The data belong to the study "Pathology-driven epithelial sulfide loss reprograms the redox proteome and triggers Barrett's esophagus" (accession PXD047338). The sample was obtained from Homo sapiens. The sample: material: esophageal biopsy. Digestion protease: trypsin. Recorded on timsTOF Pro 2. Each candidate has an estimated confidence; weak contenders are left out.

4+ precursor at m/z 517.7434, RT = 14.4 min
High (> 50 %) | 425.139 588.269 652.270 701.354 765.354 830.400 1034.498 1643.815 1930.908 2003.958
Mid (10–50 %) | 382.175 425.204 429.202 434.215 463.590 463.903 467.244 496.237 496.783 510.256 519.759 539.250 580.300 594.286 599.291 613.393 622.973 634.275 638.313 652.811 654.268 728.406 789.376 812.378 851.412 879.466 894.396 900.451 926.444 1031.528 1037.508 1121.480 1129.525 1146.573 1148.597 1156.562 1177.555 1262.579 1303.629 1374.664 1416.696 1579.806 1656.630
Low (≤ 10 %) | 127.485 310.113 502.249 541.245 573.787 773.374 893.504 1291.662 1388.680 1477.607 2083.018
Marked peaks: 310.113 b3, 425.139 b4, 510.256 b9-H2O 2+, 588.269 y5-CH4SO, 652.270 y5, 701.354 y6-CH4SO, 765.354 y6, 830.400 y7-CH4SO, 894.396 y7, 1037.508 b9, 1156.562 b10-H2O, 1303.629 b11, 1416.696 b12, 1643.815 y13, 1930.908 y16
Peptide call: HGDDLRNTKHEISEM[+15.9949]NR
Match confidence: 99%
Mods: oxidation on M15
Matched intensity: 47%
Bond coverage: 7 of 16
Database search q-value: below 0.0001
Species: Homo sapiens